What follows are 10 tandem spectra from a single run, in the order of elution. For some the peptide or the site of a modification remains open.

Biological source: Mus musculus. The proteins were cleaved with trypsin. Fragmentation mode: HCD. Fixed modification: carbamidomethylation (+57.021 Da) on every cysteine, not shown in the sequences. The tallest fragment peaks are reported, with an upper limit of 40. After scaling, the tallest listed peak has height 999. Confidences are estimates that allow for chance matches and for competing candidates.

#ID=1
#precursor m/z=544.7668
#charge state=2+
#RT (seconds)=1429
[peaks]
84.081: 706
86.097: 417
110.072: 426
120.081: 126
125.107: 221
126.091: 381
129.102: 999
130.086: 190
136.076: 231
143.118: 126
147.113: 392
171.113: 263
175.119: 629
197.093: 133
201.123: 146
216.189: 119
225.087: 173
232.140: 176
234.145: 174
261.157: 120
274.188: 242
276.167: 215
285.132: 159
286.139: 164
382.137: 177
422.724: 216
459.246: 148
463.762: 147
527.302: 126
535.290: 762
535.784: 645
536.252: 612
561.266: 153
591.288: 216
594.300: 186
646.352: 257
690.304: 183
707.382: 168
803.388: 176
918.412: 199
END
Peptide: [Acetyl]-KDLEEAEGR (prob. 85%); alternatively something else (prob. 15%)
Explained intensity: 34%; Protein match: Delta-1-pyrroline-5-carboxylate synthase (Aldh18a1, Q9Z110)
Annotated peaks:
- y1+, 175.12
- y2+, 232.14
- y5+, 561.27
- y6+, 690.30
- y7+, 803.39
- y8+, 918.41
- b1+, 171.11
- b2+, 286.14
- a1+, 143.12
- prec-NH3++, 536.25
- immonium K-NH3, 84.08
- immonium L/I, 86.10

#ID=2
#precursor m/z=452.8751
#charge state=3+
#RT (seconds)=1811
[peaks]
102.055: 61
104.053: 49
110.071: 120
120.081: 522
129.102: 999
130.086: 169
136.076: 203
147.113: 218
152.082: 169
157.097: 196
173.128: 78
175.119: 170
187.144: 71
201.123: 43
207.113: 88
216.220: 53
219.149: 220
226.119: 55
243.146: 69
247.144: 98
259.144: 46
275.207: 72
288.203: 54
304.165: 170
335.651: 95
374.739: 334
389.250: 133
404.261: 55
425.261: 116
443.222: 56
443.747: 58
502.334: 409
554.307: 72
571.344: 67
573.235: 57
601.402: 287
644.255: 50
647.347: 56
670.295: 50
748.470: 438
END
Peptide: unassigned

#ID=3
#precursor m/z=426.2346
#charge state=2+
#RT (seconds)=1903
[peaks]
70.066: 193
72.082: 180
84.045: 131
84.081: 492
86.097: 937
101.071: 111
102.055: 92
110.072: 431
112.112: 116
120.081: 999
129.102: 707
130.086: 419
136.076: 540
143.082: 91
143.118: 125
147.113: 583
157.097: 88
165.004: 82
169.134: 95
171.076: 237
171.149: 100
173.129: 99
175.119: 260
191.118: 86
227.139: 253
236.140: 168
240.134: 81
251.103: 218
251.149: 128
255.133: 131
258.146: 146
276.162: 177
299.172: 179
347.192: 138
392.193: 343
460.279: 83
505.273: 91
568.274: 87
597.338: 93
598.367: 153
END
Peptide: [Delta:H(2)C(2)]-LDHLAEK (prob. 90%)
Explained intensity: 57%
Annotated peaks:
- y1+, 147.11
- y3+, 347.19
- y4+, 460.28
- y5+, 597.34
- y5++, 299.17
- b2+, 255.13
- b3+, 392.19
- b4+, 505.27
- y1-H2O+, 129.10
- y1-NH3+, 130.09
- y2-H2O+, 258.15
- a1+, 112.11
- a2+, 227.14
- internal-HL, 251.15
- immonium E-H2O, 84.05
- immonium K-NH3, 84.08
- immonium L/I, 86.10
- immonium E, 102.06
- immonium H, 110.07

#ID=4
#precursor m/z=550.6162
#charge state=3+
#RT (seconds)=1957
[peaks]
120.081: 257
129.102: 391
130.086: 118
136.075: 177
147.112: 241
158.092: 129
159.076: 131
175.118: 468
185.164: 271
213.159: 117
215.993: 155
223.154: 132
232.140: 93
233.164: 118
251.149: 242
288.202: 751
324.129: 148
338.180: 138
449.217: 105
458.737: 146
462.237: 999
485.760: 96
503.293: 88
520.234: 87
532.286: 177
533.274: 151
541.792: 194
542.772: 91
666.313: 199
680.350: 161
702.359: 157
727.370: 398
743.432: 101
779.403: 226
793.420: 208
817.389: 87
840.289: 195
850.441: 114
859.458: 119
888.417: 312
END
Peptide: [Acetyl]-RNVLSDSRPASYSR (prob. 30%); alternatively something else (prob. 70%)
Annotated peaks:
- y1+, 175.12
- y8++, 462.24
- b6+, 727.37
- b8++, 485.76
- y1-NH3+, 158.09
- immonium Y, 136.08

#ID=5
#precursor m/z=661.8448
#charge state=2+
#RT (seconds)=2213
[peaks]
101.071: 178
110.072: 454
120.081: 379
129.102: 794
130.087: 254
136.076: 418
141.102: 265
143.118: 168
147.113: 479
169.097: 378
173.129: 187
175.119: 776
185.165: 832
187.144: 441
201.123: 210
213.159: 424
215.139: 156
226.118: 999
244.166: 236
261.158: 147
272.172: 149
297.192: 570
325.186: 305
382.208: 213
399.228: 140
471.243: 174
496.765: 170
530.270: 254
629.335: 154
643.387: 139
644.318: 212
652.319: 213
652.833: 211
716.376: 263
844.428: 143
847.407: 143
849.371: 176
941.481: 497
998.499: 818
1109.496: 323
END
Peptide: [Delta:H(2)C(2)]-AAGVGPGASVGSNPR (prob. 85%); alternatively something else (prob. 15%)
Explained intensity: 46%; Protein match: Tight junction protein ZO-3 (Tjp3, Q9QXY1)
Annotated peaks:
- y1+, 175.12
- y2+, 272.17
- y5+, 530.27
- y6+, 629.34
- y7+, 716.38
- y9+, 844.43
- y10+, 941.48
- y10++, 471.24
- y11+, 998.50
- b2+, 169.10
- b3+, 226.12
- b4+, 325.19
- b5+, 382.21
- a2+, 141.10
- a4+, 297.19
- prec-H2O++, 652.83

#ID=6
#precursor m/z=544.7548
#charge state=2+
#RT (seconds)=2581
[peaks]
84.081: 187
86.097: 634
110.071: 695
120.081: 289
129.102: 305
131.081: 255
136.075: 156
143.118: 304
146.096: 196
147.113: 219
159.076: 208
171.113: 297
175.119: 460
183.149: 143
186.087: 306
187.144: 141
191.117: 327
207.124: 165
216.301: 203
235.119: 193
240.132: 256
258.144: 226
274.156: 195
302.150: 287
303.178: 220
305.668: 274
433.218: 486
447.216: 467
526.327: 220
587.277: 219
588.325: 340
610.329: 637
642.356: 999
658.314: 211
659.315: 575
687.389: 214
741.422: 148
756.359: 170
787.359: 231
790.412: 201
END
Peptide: [Delta:H(2)C(2)]-FQEAPEEGR (prob. 60%); alternatively something else (prob. 40%)
Annotated peaks:
- y1+, 175.12
- y5+, 587.28
- y6+, 658.31
- y7+, 787.36
- b2+, 302.15
- a1+, 146.10
- a2+, 274.16
- immonium F, 120.08

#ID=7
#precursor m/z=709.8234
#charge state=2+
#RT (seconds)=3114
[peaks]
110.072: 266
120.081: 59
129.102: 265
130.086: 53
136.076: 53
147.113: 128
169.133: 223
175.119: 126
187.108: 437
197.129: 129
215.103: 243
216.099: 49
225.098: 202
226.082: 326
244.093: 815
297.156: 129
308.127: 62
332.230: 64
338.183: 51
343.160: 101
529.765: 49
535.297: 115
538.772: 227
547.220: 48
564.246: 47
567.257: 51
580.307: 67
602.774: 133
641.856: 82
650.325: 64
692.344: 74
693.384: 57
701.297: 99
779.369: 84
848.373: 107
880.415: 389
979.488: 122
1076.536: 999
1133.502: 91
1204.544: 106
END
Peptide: DVAGDIFHQQ[Deamidated]CK (prob. 65%); alternatively DVAGDIFHQ[Deamidated]QCK (prob. 35%)
Protein match: Glucose-6-phosphate 1-dehydrogenase X (G6pdx, Q00612)
Annotated peaks (top candidate):
- y1+, 147.11
- y4+, 564.25
- y5+, 701.30
- y6+, 848.37
- y9+, 1133.50
- y9++, 567.26
- y10+, 1204.54
- y10++, 602.77
- b2+, 215.10
- b4+, 343.16
- y1-H2O+, 129.10
- y1-NH3+, 130.09
- y4-NH3+, 547.22
- a2+, 187.11
- internal-AGD, 244.09
- immonium H, 110.07
- immonium F, 120.08

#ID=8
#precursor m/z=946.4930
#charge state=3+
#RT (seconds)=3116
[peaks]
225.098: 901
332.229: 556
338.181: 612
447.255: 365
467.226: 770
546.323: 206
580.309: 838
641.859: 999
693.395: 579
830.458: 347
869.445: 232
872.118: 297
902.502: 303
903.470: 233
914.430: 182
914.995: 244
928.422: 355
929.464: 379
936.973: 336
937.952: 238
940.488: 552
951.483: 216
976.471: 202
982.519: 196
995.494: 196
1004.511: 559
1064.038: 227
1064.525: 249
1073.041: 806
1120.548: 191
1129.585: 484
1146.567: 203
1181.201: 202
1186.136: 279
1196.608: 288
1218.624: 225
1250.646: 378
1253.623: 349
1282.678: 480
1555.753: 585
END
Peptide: SHIEIIHGYATFADGPRPTVEVN[Deamidated]GKK (prob. 90%)
Explained intensity: 68%; Protein match: Glutathione reductase, mitochondrial (Gsr, P47791)
Annotated peaks:
- y3+, 332.23
- y4+, 447.26
- y5+, 546.32
- y12++, 641.86
- y19++, 1004.51
- y20++, 1073.04
- y21++, 1129.59
- y22++, 1186.14
- y23++, 1250.65
- b2+, 225.10
- b3+, 338.18
- b4+, 467.23
- b5+, 580.31
- b6+, 693.40
- b7+, 830.46
- b14+, 1555.75
- b21++, 1146.57
- b23++, 1253.62
- y20-H2O++, 1064.04
- y20-NH3++, 1064.53
- prec-H2O+++, 940.49

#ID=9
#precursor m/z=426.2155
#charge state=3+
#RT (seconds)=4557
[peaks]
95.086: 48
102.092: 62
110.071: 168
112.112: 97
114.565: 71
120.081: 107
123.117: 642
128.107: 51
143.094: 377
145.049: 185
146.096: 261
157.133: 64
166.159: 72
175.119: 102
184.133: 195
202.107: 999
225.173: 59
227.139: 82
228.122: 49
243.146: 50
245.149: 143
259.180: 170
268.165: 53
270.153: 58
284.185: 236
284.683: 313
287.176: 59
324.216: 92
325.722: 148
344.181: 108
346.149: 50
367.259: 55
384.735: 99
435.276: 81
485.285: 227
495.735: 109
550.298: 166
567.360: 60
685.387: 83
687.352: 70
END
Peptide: [Delta:H(2)C(2)]-IFSSEHDIFR (prob. 65%); alternatively something else (prob. 35%)
Annotated peaks:
- y1+, 175.12
- y3+, 435.28
- y4+, 550.30
- y5+, 687.35
- y5++, 344.18
- y8++, 495.74
- b2+, 287.18
- a1+, 112.11
- a2+, 259.18
- immonium H, 110.07
- immonium F, 120.08

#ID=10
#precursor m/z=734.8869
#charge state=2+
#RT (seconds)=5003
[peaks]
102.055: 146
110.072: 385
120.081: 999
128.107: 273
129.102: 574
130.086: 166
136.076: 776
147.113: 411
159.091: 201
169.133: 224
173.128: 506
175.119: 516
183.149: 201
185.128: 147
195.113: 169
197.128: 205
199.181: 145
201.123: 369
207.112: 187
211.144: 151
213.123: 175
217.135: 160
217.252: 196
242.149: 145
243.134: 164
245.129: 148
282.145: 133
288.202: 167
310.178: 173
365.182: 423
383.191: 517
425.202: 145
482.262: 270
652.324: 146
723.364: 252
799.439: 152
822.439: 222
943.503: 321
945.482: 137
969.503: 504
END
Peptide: [Acetyl]-LGSTVFVANLDYK (prob. 85%); alternatively something else (prob. 15%)
Explained intensity: 63%; Protein match: Heterogeneous nuclear ribonucleoprotein M (Hnrnpm, Q9D0E1)
Annotated peaks:
- y1+, 147.11
- y2+, 310.18
- y3+, 425.20
- y5+, 652.32
- y6+, 723.36
- y7+, 822.44
- y8+, 969.50
- b2+, 213.12
- y1-H2O+, 129.10
- y1-NH3+, 130.09
- b2-H2O+, 195.11
- b3-H2O+, 282.15
- b4-H2O+, 383.19
- b5-H2O+, 482.26
- b8-H2O+, 799.44
- a1+, 128.11
- a2+, 185.13
- internal-TV-CO, 173.13
- internal-TV, 201.12
- immonium F, 120.08
- immonium Y, 136.08